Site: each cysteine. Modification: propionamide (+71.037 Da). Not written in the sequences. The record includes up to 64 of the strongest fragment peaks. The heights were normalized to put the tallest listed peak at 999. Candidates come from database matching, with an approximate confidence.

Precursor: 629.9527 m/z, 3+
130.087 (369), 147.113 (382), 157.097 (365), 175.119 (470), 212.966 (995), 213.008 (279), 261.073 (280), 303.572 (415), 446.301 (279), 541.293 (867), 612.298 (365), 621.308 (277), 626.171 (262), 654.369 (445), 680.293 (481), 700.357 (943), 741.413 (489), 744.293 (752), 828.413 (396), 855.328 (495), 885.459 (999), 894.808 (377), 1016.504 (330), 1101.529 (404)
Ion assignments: 147.113 = y1 +K, 744.293 = y6, 541.293 = b5, 654.369 = b6 +I, 741.413 = b7 +S, 885.459 = b9 +SG, 1016.504 = b10 +M, 130.087 = y1-NH3, 680.293 = y6-CH4SO, 855.328 = y7-NH3
Best match: GRPMVISSGMQSM[Oxidation]DTM[Oxidation]K, probability 90%
Modifications: oxidation on M13 and oxidation on M16
Formula: C74H130N22O27S4
Error: +0.2 ppm
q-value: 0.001
Protein match: N-acetylneuraminate-9-phosphate synthase (NANS, Q1RMX7)
Location: 150-166
Taxon: Bos taurus
Observed mass: 1886.836 Da
Residues the ladder does not order: G1-V5, S8-G9, S12-M16

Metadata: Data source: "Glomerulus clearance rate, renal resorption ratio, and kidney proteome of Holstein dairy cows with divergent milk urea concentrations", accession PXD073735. The sample was sourced from Bos taurus. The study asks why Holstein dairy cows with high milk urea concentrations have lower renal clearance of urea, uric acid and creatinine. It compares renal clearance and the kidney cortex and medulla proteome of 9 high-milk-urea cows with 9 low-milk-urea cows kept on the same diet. The sample: strain: German Holstein; material: kidney cortex and medulla; medium: total mixed ration, 15% crude protein. Proteolytic enzyme: trypsin. Instrument of acquisition: Q Exactive HF.